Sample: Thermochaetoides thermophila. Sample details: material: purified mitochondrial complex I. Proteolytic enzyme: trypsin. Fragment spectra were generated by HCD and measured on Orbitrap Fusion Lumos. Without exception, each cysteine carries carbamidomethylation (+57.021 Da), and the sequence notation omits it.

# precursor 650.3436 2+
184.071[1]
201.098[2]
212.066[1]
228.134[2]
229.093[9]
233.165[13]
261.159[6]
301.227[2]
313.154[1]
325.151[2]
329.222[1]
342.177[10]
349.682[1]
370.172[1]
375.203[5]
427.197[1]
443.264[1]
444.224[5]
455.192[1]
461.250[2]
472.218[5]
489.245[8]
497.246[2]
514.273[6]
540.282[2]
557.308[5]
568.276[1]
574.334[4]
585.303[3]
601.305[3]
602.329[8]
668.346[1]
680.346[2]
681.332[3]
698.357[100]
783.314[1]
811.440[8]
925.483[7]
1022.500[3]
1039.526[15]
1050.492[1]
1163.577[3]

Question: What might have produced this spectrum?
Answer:
* FINNLPSPNQR	0.99

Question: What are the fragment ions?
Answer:
ion	m/z
y4	514.273
y5	601.305
y6	698.357
y6^2+	349.682
y7	811.440
y8	925.483
y9	1039.526
b2	261.159
b3	375.203
b4	489.245
b5	602.329
y4-NH3	497.246
y6-H2O	680.346
y6-NH3	681.332
y9-NH3	1022.500
b4-NH3	472.218
b5-NH3	585.303
a2	233.165
a4	461.250
a5	574.334
int NN-CO	201.098
int IN	228.134
int NN	229.093
int INN	342.177

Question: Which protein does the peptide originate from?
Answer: Mitochondrial respiratory chain complexes assembly protein rca1-like protein (CTHT_0029080, G0S820, Chaetomium thermophilum), residues 90 to 100.

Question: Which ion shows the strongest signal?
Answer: m/z 698.357, ion y6, the last 6 residues (PSPNQR), charge 1+.

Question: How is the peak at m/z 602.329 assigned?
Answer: m/z 602.329 is due to b5, that is, the first 5 residues (FINNL), charge 1+.

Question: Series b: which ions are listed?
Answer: b2, b3, b4 and b5.